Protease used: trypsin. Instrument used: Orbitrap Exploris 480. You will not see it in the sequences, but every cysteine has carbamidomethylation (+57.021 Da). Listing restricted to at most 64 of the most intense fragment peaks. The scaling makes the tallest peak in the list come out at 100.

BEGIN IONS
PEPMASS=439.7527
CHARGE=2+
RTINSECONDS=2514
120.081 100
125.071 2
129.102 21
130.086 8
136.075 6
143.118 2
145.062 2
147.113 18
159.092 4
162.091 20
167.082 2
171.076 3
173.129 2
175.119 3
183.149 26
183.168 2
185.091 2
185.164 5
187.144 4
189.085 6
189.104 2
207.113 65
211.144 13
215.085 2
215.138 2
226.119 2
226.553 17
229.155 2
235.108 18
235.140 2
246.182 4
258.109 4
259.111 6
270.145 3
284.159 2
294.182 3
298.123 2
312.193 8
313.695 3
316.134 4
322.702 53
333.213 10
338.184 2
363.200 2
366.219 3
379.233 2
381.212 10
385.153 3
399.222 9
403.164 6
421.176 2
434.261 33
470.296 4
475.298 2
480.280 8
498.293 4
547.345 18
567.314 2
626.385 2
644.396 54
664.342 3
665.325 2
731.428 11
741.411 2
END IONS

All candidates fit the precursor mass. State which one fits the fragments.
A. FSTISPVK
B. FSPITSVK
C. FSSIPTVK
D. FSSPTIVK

Result: B, FSPITSVK.

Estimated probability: 99%
Peak annotations: 147.113 -> y_1+; 246.182 -> y_2+; 333.213 -> y_3+; 434.261 -> y_4+; 547.345 -> y_5+; 644.396 -> y_6+; 322.702 -> y_6++; 731.428 -> y_7+; 366.219 -> y_7++; 235.108 -> b_2+; 129.102 -> y_1-H2O+; 130.086 -> y_1-NH3+; 229.155 -> y_2-NH3+; 626.385 -> y_6-H2O+; 313.695 -> y_6-H2O++; 207.113 -> a_2+; 167.082 -> SP-H2O internal; 183.149 -> PI-CO internal; 185.091 -> SP internal; 187.144 -> IT-CO internal; 211.144 -> PI internal; 215.138 -> IT internal; 294.182 -> PIT-H2O internal; 312.193 -> PIT internal; 399.222 -> SPIT internal; 498.293 -> PITSV internal; 120.081 -> F immonium